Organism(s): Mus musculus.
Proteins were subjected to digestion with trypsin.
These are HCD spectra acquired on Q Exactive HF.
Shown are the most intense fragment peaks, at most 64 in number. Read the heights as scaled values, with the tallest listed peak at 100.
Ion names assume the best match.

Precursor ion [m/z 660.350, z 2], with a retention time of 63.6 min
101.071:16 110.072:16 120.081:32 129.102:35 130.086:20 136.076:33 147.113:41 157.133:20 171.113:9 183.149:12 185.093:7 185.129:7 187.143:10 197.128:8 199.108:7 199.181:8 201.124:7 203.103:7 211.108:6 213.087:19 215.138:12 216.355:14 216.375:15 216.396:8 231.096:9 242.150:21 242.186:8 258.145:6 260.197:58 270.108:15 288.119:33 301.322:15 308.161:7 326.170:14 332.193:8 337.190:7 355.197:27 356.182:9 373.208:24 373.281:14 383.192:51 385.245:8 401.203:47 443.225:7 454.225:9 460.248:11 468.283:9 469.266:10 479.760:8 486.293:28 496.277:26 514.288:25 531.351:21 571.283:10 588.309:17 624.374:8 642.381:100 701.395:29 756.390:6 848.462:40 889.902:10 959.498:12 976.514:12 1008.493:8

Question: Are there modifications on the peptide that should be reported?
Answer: Nope.

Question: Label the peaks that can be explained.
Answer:
y1: 147.11
y3: 332.19
y4: 460.25
y5: 588.31
y6: 701.40
y7: 848.46
y8: 976.51
b2: 231.10
y1-H2O: 129.10
y1-NH3: 130.09
y2-NH3: 201.12
y4-NH3: 443.23
y5-NH3: 571.28
y8-NH3: 959.50
b2-H2O: 213.09
b3-H2O: 326.17
b4-H2O: 454.23
a2: 203.10
immonium Q: 101.07
immonium F: 120.08

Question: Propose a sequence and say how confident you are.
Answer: ETLQFLQQNAK (confident)

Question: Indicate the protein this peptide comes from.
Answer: Gamma-tubulin complex component 2 (Tubgcp2, Q921G8), residues 93 to 103.

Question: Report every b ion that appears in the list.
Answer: b2.